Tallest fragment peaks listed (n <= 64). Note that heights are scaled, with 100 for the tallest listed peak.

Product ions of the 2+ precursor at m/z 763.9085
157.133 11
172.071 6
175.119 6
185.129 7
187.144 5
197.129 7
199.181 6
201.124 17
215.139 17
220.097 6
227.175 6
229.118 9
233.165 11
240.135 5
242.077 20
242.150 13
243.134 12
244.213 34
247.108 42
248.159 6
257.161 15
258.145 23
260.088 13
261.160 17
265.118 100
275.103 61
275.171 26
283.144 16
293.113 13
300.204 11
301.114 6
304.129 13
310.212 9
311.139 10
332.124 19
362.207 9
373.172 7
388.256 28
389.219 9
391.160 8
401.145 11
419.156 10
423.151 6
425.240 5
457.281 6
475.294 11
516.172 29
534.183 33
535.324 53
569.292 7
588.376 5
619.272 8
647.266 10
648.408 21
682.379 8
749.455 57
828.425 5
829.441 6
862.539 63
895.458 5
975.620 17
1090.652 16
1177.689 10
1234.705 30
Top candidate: EYGSDILTIFLQK (confidence 0.99)
Modified residues: none
Molecular formula: C71H111N15O22
Calculated mass: 1525.8028 Da
Precursor mass error: -0.2 ppm
Bonds covered: 10 of 12
Residues whose order the peaks leave open: E1-Y2, Q12-K13
Peak annotations:
187.14  internal-LT-CO
197.13  internal-LT-H2O
199.18  internal-IL-CO
201.12  internal-DI-CO
215.14  internal-LT
227.18  internal-IL
229.12  internal-DI
233.17  internal-IF-CO
242.08  internal-GSD-H2O
242.15  internal-LQ
257.16  y2-H2O
258.15  y2-NH3
260.09  internal-GSD
261.16  internal-IF
265.12  a2
275.10  b2-H2O
275.17  y2
293.11  b2
332.12  b3-H2O
362.21  internal-TIF
373.17  internal-GSDI
388.26  y3
389.22  internal-FLQ
419.16  b4-H2O
423.15  internal-YGSD
475.29  internal-LTIF
534.18  b5-H2O
535.32  y4
647.27  b6-H2O
648.41  y5
749.46  y6
862.54  y7
975.62  y8
1090.65  y9
1177.69  y10
1234.71  y11

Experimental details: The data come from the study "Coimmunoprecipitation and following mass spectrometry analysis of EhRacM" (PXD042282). The sample was taken from Entamoeba histolytica HM-1:IMSS. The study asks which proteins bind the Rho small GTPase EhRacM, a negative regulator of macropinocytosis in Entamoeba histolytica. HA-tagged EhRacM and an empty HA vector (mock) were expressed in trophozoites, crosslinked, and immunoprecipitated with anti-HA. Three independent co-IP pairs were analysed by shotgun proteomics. Recorded for this sample: strain: HM-1:IMSS; material: trophozoites; genotype: empty vector (pEhEx-HA mock); treatment: DSP crosslinking; medium: BIS medium; extract: anti-HA co-immunoprecipitation eluate. The digest was prepared with trypsin. MS/MS acquired on Orbitrap Fusion Lumos.